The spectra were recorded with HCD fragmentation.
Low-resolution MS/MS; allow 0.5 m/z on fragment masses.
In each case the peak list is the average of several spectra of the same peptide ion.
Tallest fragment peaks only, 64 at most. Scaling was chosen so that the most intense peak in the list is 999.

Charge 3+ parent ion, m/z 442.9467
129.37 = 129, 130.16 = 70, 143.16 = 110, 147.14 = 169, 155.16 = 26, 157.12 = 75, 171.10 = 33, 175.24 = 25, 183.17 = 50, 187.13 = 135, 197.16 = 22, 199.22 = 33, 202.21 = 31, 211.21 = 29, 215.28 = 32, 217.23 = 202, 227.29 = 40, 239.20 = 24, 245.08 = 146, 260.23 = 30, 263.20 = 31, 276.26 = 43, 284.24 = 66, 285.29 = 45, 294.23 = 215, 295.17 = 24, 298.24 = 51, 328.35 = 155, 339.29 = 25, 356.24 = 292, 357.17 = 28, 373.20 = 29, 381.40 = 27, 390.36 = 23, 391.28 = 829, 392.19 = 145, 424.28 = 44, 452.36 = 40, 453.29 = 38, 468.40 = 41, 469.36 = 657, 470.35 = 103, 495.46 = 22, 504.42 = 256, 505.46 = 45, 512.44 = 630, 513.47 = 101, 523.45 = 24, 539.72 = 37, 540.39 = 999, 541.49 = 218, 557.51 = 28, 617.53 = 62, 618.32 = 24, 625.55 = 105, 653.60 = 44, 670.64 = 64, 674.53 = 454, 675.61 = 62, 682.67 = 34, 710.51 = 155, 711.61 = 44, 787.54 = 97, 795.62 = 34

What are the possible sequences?
RGAALALGILPFK [confident, 99%]

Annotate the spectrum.
y1	147.14
y2	294.23
y3	391.28
y4	504.42
y5	617.53
y6	674.53
y7	787.54
y11^2	557.51
b3^2	143.16
b4	356.24
b5	469.36
b6	540.39
b7	653.60
b8	710.51
y2-18	276.26
b2-17	197.16
b5-17	452.36
b4+i	357.17
y3+i	392.19
b5+i	470.35
y4+i	505.46
b6+i	541.49
y6+i	675.61
b8+i	711.61

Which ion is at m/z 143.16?
mz=143.16; ion=b3^2; description=the first 3 residues (RGA), charge 2+

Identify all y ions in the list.
y1, y2, y3, y4, y5, y6, y7 and y11.

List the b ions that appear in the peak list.
b3, b4, b5, b6, b7 and b8.

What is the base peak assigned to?
m/z 540.39, ion b6, the first 6 residues (RGAALA), charge 1+.